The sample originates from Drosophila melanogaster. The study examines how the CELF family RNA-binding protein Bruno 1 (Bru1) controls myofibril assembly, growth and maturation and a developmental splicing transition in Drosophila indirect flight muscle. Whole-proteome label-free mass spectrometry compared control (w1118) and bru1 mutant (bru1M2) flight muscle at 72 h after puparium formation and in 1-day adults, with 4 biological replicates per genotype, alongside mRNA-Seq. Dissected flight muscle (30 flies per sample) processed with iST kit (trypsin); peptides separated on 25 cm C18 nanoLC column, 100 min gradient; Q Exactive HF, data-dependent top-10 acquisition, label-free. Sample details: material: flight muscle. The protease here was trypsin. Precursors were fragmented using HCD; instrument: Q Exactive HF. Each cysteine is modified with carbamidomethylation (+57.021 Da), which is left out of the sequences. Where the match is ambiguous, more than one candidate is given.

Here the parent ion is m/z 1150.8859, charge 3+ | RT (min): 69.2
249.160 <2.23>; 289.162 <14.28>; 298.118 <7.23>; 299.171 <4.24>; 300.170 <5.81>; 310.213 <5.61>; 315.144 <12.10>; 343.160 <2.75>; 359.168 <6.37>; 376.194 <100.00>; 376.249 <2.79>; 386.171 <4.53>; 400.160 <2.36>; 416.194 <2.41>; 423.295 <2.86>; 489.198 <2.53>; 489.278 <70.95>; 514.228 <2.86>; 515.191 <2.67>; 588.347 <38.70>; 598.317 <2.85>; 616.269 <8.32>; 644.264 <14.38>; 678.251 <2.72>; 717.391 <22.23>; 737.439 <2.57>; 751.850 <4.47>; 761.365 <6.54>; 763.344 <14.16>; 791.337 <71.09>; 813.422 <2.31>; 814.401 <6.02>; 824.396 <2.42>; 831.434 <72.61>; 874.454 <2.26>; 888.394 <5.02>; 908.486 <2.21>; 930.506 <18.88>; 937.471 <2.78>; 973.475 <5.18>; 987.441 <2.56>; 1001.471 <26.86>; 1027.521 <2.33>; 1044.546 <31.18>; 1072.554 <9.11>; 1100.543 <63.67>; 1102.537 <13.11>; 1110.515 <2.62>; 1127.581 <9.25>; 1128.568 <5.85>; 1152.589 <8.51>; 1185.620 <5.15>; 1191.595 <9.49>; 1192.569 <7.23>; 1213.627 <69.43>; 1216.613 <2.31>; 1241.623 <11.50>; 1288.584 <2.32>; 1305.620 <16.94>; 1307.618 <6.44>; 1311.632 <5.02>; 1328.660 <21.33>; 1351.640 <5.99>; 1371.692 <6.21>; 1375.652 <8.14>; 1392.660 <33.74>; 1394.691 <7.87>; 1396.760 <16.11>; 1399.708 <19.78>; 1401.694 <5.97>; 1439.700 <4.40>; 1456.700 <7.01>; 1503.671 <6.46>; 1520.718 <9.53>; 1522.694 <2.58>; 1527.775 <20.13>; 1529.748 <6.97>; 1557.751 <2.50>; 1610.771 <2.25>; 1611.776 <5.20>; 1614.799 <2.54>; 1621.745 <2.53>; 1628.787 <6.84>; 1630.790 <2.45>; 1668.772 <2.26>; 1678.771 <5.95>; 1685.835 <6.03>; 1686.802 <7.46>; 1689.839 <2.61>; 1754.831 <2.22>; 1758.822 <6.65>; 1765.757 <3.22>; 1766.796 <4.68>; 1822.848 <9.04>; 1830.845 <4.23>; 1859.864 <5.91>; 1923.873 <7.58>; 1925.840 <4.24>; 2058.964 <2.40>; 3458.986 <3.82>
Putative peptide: LYDDHFPLVIWQTGSGTQSNM[+15.9949]NVNEVISNR
Probability: 0.99
Precursor mass error: +1.4 ppm | Bonds covered: 24 of 29 | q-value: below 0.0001 | Protein match: fumarate hydratase (Fum1, Q8SXM1) | Residues: 116-145
Ion assignments:
ion	m/z
y3	376.19
y7	831.43
b6	791.34
y4	489.28
b10	1213.63
b9	1100.54
y5	588.35
y12	1392.66
y9	1044.55
b8	1001.47
y6	717.39
y12-CH4SO	1328.66
b12	1527.78
b11	1399.71
y8	930.51
y11	1305.62
b5	644.26
y2	289.16
a6	763.34
internal-WQ	315.14
y11-CH4SO	1241.62
y13	1520.72
y10	1191.60
y10-CH4SO	1127.58
a9	1072.55
y17	1822.85
y12-NH3	1375.65
y18	1923.87
b13	1628.79
y13-NH3	1503.67
y3-NH3	359.17
b14	1685.84
y7-NH3	814.40
y15	1678.77
internal-IW	300.17
internal-PLV	310.21
b13-NH3	1611.78
a8	973.48
b7	888.39
y13-H2O++	751.85
internal-PLVI	423.30
b10-H2O++	598.32
internal-VNE	343.16
internal-DDHF	515.19
y20-H2O++	1110.52
internal-PLVIWQ	737.44
b4-H2O	489.20
y14	1621.75
internal-WQT	416.19
b18	2058.96
internal-DHF	400.16
y9-NH3	1027.52
y11-NH3	1288.58
y7-H2O	813.42
a2	249.16
b15-H2O	1754.83